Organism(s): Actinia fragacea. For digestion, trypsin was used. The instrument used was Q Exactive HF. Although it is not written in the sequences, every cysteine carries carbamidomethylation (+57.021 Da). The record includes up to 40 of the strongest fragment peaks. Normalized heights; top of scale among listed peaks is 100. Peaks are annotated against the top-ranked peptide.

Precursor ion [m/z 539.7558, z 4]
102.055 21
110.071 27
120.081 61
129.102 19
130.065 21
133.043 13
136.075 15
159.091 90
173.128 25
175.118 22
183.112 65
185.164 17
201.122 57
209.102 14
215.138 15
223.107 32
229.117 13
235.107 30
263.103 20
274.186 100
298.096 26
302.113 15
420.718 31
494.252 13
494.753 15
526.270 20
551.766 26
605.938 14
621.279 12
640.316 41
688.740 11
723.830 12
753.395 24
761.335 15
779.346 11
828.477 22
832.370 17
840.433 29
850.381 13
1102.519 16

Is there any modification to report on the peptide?
No, none to report.

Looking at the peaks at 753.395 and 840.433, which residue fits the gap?
That is a gap of 87.038, so it matches serine (S) (residue mass 87.032).

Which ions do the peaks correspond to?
{"274.186": "y2", "159.091": "W immonium", "120.081": "F immonium", "201.122": "a2", "640.316": "y5", "420.718": "y7^2+", "235.107": "internal-FS", "840.433": "y7", "110.071": "H immonium", "298.096": "internal-CH", "551.766": "y9^2+", "753.395": "y6", "175.118": "y1", "102.055": "a1", "263.103": "internal-DF", "526.270": "y4", "1102.519": "y9", "494.753": "y8^2+ isotope", "302.113": "internal-WD", "209.102": "internal-HA", "494.252": "y8^2+", "229.117": "b2", "133.043": "C(cam) immonium", "850.381": "b8-H2O", "723.830": "y12^2+", "621.279": "b5-H2O", "779.346": "b7-H2O"}

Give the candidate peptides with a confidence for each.
EVICHASAWDFSINHDVR
Estimated confidence: high
Other candidates: n/a

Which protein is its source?
Angiotensin-converting enzyme (LOC116302489, A0A6P8IMP8, Actinia tenebrosa), residues 357 to 374.